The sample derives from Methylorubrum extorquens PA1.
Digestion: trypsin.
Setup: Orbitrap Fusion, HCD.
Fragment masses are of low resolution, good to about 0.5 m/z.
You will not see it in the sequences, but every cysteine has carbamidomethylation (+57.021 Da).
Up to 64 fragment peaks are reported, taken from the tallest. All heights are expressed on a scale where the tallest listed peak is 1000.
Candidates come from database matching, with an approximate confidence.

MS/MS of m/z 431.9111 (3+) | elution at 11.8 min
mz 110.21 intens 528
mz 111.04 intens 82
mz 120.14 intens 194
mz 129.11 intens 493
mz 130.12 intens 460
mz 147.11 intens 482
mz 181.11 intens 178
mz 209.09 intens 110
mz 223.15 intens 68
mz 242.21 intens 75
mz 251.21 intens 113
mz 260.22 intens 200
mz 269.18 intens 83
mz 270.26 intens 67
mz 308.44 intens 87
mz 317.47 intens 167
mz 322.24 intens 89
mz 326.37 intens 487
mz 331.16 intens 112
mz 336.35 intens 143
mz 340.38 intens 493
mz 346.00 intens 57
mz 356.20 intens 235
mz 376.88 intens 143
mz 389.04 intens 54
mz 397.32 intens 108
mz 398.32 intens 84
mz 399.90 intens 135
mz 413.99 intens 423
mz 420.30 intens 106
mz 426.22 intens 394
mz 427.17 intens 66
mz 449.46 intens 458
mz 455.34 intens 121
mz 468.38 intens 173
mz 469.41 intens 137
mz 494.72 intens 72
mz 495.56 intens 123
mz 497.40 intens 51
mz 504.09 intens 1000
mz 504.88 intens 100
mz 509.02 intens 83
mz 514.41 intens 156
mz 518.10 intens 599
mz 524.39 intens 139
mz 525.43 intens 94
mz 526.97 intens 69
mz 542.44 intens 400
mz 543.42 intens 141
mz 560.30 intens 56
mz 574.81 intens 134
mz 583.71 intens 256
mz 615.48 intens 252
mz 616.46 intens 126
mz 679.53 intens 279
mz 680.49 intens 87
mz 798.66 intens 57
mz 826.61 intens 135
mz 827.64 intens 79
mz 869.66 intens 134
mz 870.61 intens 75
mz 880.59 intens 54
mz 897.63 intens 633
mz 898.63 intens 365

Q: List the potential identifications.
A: RIQGSHFAHLK, probability 99%

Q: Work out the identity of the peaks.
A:
110.21 imm H
120.14 imm F
129.11 a1 or y1-H2O
147.11 y1
260.22 y2
308.44 y5++
340.38 b6++
376.88 y6++
397.32 y3
413.99 b7++
420.30 y7++
426.22 p-H2O+++
455.34 b4
468.38 y4
509.02 b9-H2O++
518.10 b9++
524.39 b5-H2O
542.44 b5
543.42 b5 M+1
574.81 b10++
615.48 y5
616.46 y5 M+1
679.53 b6
680.49 b6 M+1
826.61 b7
827.64 b7 M+1
880.59 b8-NH3
897.63 b8
898.63 b8 M+1

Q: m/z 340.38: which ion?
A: You are looking at b6++ at m/z 340.38, which corresponds to the first 6 residues (RIQGSH), charge 2+.

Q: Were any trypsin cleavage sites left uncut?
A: Yes; the enzyme missed 1, after R1.

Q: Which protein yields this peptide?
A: Alcohol dehydrogenase (adhA, Q49134), residues 352 to 362.